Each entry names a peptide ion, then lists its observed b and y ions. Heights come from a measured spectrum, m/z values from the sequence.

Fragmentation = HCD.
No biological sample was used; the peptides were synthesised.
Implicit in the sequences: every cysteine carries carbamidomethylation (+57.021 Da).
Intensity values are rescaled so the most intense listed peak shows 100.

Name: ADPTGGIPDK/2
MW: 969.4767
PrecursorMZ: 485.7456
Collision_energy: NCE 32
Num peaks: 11
147.113 10 y1
187.071 14 b2
262.140 4 y2
359.193 59 y3
392.714 100 y8++
472.277 2 y4
529.298 4 y5
586.320 43 y6
612.299 1 b7
687.367 48 y7
784.420 24 y8

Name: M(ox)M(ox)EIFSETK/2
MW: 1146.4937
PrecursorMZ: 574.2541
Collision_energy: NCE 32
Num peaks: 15
147.113 29 y1
248.160 92 y2
295.078 50 b2
377.203 10 y3
424.121 35 b3
464.235 57 y4
500.736 12 y8++
537.205 22 b4
611.304 100 y5
684.273 5 b5
724.388 89 y6
771.305 1 b6
853.430 76 y7
900.348 1 b7
1000.466 10 y8

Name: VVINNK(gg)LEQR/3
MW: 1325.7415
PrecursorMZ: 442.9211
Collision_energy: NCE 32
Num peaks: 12
175.119 28 y1
199.144 40 b2
303.178 50 y2
394.225 6 y5++
432.220 67 y3
451.246 14 y6++
508.268 19 y7++
545.304 100 y4
564.810 10 y8++
787.442 28 y5
901.485 44 y6
1015.528 44 y7

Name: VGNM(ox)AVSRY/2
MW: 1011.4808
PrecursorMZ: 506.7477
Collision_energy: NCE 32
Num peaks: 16
136.074 26 imm(Y)
157.097 13 b2
182.081 14 y1
271.140 21 b3
338.182 8 y2
371.681 10 y6++
418.175 8 b4
425.214 72 y3
428.703 11 y7++
457.213 4 y8++
489.213 5 b5
524.283 67 y4
595.320 100 y5
742.355 23 y6
856.398 9 y7
913.420 54 y8

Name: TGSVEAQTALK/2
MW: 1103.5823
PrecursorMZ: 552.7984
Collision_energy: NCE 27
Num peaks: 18
147.113 9 y1
159.076 25 b2
246.108 29 b3
260.197 6 y2
331.234 5 y3
345.177 7 b4
380.714 2 y7++
430.248 6 y8++
432.282 10 y4
473.764 5 y9++
502.275 1 y10++
545.257 1 b6
560.340 13 y5
631.377 46 y6
760.420 100 y7
859.488 27 y8
946.520 21 y9
1003.542 9 y10

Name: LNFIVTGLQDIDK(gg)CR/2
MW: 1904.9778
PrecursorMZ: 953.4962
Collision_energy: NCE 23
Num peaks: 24
175.119 10 y1
228.134 11 b2
335.150 19 y2
375.203 51 b3
488.287 34 b4
577.287 12 y3
587.355 33 b5
660.322 7 y10++
688.403 16 b6
692.314 21 y4
709.856 10 y11++
745.424 9 b7
766.398 23 y12++
839.933 38 y13++
858.508 22 b8
896.954 16 y14++
920.425 31 y6
986.567 9 b9
1048.484 42 y7
1101.594 9 b10
1161.568 20 y8
1218.590 73 y9
1319.637 100 y10
1418.706 56 y11

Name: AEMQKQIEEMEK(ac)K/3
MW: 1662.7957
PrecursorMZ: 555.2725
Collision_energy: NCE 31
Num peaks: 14
147.113 58 y1
201.087 79 b2
317.218 100 y2
446.261 33 y3
577.301 41 y4
602.816 48 y9++
666.845 10 y10++
706.344 60 y5
716.340 40 b6
732.365 77 y11++
829.424 11 b7
835.387 60 y6
948.471 33 y7
1076.529 28 y8

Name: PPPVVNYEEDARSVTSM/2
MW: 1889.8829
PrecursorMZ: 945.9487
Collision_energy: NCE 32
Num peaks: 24
150.058 2 y1
195.113 17 b2
237.090 4 y2
292.166 1 b3
338.138 3 y3
391.234 12 b4
490.302 8 b5
604.345 2 b6
680.340 3 y6
751.377 41 y7
767.409 1 b7
827.907 1 b15++
848.896 8 y15++
866.404 6 y8
897.422 100 y16++
995.446 7 y9
1124.489 10 y10
1140.521 5 b10
1287.552 11 y11
1401.595 19 y12
1500.663 15 y13
1599.732 4 y14
1696.785 23 y15
1793.837 3 y16

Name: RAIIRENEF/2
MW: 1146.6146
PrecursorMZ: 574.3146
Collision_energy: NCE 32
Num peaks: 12
166.086 59 y1
228.146 10 b2
305.711 20 b5++
341.230 33 b3
370.232 41 b6++
427.254 22 b7++
454.314 61 b4
491.775 100 b8++
694.315 9 y5
807.400 22 y6
920.484 53 y7
991.521 82 y8

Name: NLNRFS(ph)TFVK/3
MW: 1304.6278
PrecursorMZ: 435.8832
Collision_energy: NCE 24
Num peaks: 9
147.113 27 y1
197.128 3 y3++
228.134 13 b2
246.181 16 y2
393.250 15 y3
482.736 16 y7++
494.297 8 y4
539.758 100 y8++
596.300 29 y9++

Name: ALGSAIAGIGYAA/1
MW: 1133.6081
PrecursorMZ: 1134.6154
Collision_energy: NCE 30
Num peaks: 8
242.150 21 b3
329.182 30 b4
400.219 100 b5
513.303 48 b6
584.340 33 b7
622.320 19 y7
641.362 80 b8
811.467 15 b10

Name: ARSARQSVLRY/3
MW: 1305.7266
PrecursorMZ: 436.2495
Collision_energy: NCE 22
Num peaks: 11
182.081 29 y1
228.146 15 b2
271.662 50 b5++
338.182 15 y2
428.741 35 b8++
451.266 47 y3
485.283 43 b9++
540.301 100 y9++
550.335 15 y4
637.367 38 y5
765.425 34 y6